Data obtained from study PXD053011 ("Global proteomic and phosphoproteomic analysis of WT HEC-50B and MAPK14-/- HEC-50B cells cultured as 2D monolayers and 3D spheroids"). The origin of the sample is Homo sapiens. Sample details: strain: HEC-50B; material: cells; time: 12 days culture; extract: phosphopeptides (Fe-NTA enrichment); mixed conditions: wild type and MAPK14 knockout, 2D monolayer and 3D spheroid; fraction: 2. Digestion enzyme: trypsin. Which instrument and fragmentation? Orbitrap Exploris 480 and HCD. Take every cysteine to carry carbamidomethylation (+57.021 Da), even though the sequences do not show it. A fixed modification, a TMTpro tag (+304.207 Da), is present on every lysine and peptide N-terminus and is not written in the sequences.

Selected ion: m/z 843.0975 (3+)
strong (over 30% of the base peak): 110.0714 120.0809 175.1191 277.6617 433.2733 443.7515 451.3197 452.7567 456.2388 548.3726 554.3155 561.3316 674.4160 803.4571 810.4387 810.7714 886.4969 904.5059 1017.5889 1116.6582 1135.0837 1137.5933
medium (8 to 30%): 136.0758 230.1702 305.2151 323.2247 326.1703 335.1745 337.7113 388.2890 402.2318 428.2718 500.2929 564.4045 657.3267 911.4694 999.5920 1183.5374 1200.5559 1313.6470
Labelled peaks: y1 (175.12) | y3 (428.27) | b1 (433.27) | b2 (561.33) | b3 (674.42) | b4 (803.46) | b5 (904.51) | b6 (1017.59) | b7 (1116.66) | y5-H3PO4 (554.32) | y5-H3PO4 2+ (277.66) | y6-H3PO4 2+ (335.17) | y8-H3PO4 (911.47) | y8-H3PO4 2+ (456.24) | y11-H3PO4 (1200.56) | y12-H3PO4 (1313.65) | y12-H3PO4 2+ (657.33) | b5-H2O (886.50) | precursor-H3PO4 3+ (810.44) | cleaved tag (305.22) | precursor-H3PO4 3+ M+1 (810.77)
Match: QQLETLVLSSDLEDGS(+79.97)PRR
Probability: 99%
Mods: phosphorylation on S16
Molecular formula: C97[13C]7H177N28[15N]2O40P
Calculated monoisotopic mass: 2526.2652 Da
Explained intensity: 62%
Bonds covered: 9 of 18
Protein: Caspase recruitment domain-containing protein 9 (CARD9, Q9H257)
Species: Homo sapiens
Residues the ladder does not order: L8-S16, P17-R18